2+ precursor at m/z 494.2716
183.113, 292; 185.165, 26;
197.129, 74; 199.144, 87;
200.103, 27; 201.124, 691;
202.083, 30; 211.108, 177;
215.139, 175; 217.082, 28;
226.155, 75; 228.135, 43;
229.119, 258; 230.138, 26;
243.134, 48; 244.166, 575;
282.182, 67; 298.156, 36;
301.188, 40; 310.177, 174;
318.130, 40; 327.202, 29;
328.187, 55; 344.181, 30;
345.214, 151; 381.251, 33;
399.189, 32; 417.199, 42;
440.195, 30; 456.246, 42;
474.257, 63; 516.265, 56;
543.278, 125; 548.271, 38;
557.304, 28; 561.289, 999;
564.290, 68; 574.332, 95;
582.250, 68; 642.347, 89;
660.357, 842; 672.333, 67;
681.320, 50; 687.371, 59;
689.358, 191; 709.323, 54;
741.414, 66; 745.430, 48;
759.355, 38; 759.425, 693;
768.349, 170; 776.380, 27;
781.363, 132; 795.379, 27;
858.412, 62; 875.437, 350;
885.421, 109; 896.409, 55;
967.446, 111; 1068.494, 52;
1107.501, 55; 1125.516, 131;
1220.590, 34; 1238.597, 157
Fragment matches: 244.166 -> y_2; 345.214 -> y_3; 474.257 -> y_4; 561.289 -> y_5; 660.357 -> y_6; 759.425 -> y_7; 229.119 -> b_2; 328.187 -> b_3; 226.155 -> y_2-18; 327.202 -> y_3-18; 456.246 -> y_4-18; 543.278 -> y_5-18; 642.347 -> y_6-18; 741.414 -> y_7-18; 211.108 -> b_2-18; 310.177 -> b_3-18; 201.124 -> a_2; 199.144 -> VV internal; 217.082 -> SE internal; 318.130 -> SET internal; 417.199 -> VSET internal
Peptide call: EVVVSETPK
Match confidence: 0.99
Monoisotopic mass: 986.5284 Da | Backbone bonds with an ion: 6 of 8 | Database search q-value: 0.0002 | Protein: DNA-directed RNA polymerase III subunit RPC1 (RPO31, P04051) | Species: Saccharomyces cerevisiae | Neutral mass: 986.529 Da | Residues whose order the peaks leave open: E1-V2, P8-K9

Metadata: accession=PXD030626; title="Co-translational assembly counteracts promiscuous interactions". The biological material was derived from Saccharomyces cerevisiae. Experimental condition: material: affinity pull-down eluate. Enzymatic digestion was performed using trypsin. Measurements were performed with Orbitrap Fusion Lumos as the instrument. Fragment m/z values are singly charged equivalents where a charge could be assigned, and as recorded otherwise.